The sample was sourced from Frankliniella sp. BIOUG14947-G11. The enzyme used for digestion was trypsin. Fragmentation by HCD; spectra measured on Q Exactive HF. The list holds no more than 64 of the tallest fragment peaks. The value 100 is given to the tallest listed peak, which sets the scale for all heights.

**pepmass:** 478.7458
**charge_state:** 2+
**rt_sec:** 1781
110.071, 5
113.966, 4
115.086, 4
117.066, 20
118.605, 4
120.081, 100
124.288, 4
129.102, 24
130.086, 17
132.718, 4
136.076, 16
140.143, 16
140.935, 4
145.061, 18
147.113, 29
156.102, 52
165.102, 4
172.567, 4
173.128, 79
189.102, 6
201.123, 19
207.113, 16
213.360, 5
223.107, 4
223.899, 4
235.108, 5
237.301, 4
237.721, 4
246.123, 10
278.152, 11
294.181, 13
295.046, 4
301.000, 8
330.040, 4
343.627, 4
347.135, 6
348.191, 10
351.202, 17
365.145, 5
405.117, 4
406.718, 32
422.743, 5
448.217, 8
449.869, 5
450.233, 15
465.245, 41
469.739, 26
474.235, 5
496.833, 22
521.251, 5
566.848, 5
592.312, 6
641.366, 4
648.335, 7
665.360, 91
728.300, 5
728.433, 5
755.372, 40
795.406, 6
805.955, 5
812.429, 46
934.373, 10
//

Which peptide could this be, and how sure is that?
GSFK[+72.0211]NGFK
Match confidence: 90%
Lower-ranked matches: none close

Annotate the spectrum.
[(117.066, "a2"), (120.081, "imm F"), (129.102, "y1-H2O"), (130.086, "y1-NH3"), (145.061, "b2"), (147.113, "y1"), (207.113, "int. SF-CO"), (235.108, "int. SF"), (294.181, "y2"), (348.191, "int. FK[+72.0211]"), (351.202, "y3"), (406.718, "y6^2"), (448.217, "y4-NH3"), (450.233, "y7^2"), (465.245, "y4"), (469.739, "precursor-H2O^2"), (474.235, "b4-H2O"), (648.335, "y5-NH3"), (665.360, "y5"), (795.406, "y6-NH3"), (812.429, "y6")]

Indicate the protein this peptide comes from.
Succinate--CoA ligase [ADP-forming] subunit beta, mitochondrial (LOC113205147, A0A6J1SCT2, Frankliniella occidentalis), residues 96 to 103.

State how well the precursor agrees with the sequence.
The calculated m/z comes out at 478.7454, for an error of +0.7 ppm.

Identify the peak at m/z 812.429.
The ion y6 accounts for m/z 812.429: the last 6 residues (FKNGFK), charge 1+.

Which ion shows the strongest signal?
Peak at m/z 120.081, assigned imm F: the immonium ion of phenylalanine.